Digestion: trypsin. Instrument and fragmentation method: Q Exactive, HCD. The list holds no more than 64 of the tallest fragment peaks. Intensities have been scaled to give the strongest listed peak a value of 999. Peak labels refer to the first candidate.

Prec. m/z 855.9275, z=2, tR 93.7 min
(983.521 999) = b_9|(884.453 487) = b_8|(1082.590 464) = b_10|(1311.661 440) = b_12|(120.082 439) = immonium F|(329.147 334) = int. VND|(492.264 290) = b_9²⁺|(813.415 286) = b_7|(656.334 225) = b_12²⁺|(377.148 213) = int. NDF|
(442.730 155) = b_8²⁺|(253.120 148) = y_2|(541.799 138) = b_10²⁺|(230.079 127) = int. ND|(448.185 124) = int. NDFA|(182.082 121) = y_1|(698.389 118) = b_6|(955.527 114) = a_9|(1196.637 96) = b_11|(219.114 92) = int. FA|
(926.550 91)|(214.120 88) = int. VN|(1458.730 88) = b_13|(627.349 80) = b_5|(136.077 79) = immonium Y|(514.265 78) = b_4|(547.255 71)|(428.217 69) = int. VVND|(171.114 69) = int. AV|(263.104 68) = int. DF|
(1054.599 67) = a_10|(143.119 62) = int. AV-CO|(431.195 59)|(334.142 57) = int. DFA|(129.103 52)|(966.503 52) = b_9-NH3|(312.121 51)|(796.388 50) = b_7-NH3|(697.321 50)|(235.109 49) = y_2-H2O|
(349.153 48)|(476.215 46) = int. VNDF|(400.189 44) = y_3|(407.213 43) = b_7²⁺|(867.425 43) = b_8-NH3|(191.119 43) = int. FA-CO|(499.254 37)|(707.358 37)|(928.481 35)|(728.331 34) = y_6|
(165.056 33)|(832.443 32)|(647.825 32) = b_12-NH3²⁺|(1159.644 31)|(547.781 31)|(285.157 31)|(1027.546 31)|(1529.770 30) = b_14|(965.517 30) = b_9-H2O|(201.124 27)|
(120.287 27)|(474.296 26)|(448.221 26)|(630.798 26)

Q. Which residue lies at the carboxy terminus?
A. The residue is tyrosine (Y).

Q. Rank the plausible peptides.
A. RLEDLADAVVNDFAY
Conf.: confident
Lower-ranked matches: nothing close

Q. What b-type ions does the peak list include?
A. b4, b5, b6, b7, b8, b9, b10, b11, b12, b13 and b14.